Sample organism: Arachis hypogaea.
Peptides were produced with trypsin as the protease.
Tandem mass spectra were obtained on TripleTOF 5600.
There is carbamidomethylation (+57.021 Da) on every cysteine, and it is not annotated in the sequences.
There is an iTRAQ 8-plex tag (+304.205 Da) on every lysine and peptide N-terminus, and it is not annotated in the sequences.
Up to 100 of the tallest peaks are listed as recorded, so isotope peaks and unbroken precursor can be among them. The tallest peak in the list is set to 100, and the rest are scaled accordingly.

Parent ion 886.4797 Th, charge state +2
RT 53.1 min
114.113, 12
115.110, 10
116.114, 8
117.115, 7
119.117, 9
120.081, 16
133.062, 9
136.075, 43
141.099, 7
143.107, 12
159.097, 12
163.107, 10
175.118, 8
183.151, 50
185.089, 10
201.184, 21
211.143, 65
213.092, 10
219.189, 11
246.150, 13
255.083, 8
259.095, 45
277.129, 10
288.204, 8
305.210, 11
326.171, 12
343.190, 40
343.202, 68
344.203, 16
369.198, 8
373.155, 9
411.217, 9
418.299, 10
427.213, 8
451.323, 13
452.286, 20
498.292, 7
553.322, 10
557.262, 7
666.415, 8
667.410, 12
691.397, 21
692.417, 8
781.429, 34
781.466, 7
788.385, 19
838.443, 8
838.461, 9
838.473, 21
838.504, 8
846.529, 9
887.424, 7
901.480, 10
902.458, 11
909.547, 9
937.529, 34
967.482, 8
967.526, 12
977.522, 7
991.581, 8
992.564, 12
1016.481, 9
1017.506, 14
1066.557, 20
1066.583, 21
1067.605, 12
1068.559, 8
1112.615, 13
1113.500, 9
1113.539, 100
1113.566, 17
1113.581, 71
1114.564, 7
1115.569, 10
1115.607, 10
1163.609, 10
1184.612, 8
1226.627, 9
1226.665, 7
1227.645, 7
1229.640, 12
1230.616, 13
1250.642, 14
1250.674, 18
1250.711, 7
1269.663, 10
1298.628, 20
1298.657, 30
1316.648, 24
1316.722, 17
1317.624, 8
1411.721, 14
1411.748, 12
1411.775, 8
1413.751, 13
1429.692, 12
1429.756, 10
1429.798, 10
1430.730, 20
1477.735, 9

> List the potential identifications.
FTLDGVEYSLPLN
P(correct): 0.99

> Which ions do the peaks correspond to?
y1 +N (133.062), y2 +L (246.150), y3 +P (343.202), b1 +F (452.286), b2 +T (553.322), b3 +L (666.415), b4 +D (781.429), b5 +G (838.461), b6 +V (937.529), b7 +E (1066.583), b8 +Y (1229.640), b9 +S (1316.648), b10 +L (1429.756), y3-17 (326.171), b9-18 (1298.657), b10-18 (1411.748), Y immonium (136.075), reporter ion (114.113), reporter ion (115.110), reporter ion (116.114), reporter ion (117.115), reporter ion (119.117), y3 isotope (344.203)

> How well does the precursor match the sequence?
A theoretical m/z of 886.4746 puts the error at +5.7 ppm.

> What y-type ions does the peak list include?
y1, y2 and y3.

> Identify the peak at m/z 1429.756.
The m/z 1429.756 peak is b10, meaning the first 10 residues (FTLDGVEYSL), charge 1+.

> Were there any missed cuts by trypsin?
No missed sites.